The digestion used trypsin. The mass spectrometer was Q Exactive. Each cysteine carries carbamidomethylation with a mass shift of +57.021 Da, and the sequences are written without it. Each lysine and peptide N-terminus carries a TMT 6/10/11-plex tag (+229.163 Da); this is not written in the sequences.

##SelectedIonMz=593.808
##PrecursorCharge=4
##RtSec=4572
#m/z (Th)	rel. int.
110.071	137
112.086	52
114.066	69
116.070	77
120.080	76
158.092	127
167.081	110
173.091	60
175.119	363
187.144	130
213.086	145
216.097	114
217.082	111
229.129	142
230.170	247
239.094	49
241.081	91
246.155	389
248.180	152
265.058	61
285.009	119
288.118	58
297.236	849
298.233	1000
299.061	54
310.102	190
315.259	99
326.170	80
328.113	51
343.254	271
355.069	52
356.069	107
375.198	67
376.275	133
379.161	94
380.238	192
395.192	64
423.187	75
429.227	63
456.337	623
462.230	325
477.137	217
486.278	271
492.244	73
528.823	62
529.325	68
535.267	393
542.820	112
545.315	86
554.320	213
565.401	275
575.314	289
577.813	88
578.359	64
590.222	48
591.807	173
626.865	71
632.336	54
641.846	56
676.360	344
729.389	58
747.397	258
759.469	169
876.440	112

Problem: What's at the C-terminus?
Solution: Arginine (R)

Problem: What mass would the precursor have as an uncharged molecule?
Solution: Computed: 2371.203 Da. Method: (m/z − 1.00728) × 4.

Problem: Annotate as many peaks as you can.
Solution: 175.119 y(1) +R, 246.155 y(2) +A, 375.198 y(3) +E, 462.230 y(4) +S, 575.314 y(5) +L, 676.360 y(6) +T, 747.397 y(7) +A, 876.440 y(8) +E, 343.254 b(1) +L, 456.337 b(2) +L, 429.227 b(5)^2+ +HPS[Phospho], 535.267 b(7)^2+ +PD, 591.807 b(8)^2+ +L, 158.092 y(1)-NH3, 229.129 y(2)-NH3, 729.389 y(7)-H2O, 759.469 b(5)-H3PO4, 380.238 b(5)-H3PO4^2+, 486.278 b(7)-H3PO4^2+, 542.820 b(8)-H3PO4^2+, 632.336 b(9)-H2O^2+, 315.259 a(1), 565.401 a(3), 173.091 internal AT, 213.086 internal PD, 216.097 internal SQ, 217.082 internal SE, 265.058 internal PS[Phospho], 288.118 internal SEA, 326.170 internal PDL, 477.137 internal PS[Phospho]PD, 590.222 internal PS[Phospho]PDL, 110.071 Imm-H, 112.086 Imm-R-NH3, 230.170 whole tag

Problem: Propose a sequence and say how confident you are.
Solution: LLHPS[Phospho]PDLVSQEATLSEAR
Confidence: very strong

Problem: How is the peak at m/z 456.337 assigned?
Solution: The ion observed at m/z 456.337 is b(2). It represents the first 2 residues (LL), charge 1+.

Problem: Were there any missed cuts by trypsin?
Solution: Zero missed sites.

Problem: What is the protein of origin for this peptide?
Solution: C-Maf-inducing protein (CMIP, Q8IY22), residues 373 to 391.

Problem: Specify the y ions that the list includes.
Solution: y1, y2, y3, y4, y5, y6, y7 and y8.